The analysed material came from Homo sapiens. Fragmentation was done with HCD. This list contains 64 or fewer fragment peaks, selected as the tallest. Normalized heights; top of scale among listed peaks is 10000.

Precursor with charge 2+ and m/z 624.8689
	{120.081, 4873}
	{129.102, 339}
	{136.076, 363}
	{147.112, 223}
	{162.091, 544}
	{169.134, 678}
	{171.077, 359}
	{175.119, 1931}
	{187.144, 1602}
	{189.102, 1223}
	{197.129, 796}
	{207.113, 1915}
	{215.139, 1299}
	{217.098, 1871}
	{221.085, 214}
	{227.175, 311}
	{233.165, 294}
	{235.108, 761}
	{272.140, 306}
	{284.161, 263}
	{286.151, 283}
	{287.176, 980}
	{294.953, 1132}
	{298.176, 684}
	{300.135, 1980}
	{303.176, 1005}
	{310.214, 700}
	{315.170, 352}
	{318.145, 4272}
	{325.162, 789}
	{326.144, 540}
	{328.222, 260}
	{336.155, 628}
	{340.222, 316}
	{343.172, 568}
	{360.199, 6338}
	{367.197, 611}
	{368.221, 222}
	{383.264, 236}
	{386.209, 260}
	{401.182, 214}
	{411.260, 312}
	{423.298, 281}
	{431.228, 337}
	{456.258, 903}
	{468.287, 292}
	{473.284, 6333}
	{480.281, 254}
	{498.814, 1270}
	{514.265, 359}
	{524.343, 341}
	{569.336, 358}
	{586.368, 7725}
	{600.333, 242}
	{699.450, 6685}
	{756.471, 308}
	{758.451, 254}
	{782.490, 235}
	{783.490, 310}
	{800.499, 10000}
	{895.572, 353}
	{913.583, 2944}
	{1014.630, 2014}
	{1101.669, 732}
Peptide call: FSTLTLLLGQR
Confidence in the match: 99%
Not ruled out: none
Formula: C57H97N15O16
Mass error: -0.4 ppm
Share of listed intensity explained: 81%
Protein match: Epoxide hydrolase 1 (EPHX1, P07099)
Organism: Homo sapiens
Neutral mass: 1247.723 Da
Stretches of unproven order: none
What each peak is: 120.081: F immonium, 175.119: y1, 187.144: internal TL-CO, 197.129: internal TL-H2O, 207.113: a2, 215.139: internal TL, 217.098: b2-H2O, 227.175: internal LL, 235.108: b2, 286.151: y2-NH3, 303.176: y2, 310.214: internal LTL-H2O, 318.145: b3-H2O, 328.222: internal LTL, 336.155: b3, 343.172: y3-NH3, 360.199: y3, 431.228: b4-H2O, 456.258: y4-NH3, 473.284: y4, 498.814: y9-H2O++, 569.336: y5-NH3, 586.368: y5, 699.450: y6, 758.451: b7-H2O, 782.490: y7-H2O, 800.499: y7, 895.572: y8-H2O, 913.583: y8, 1014.630: y9, 1101.669: y10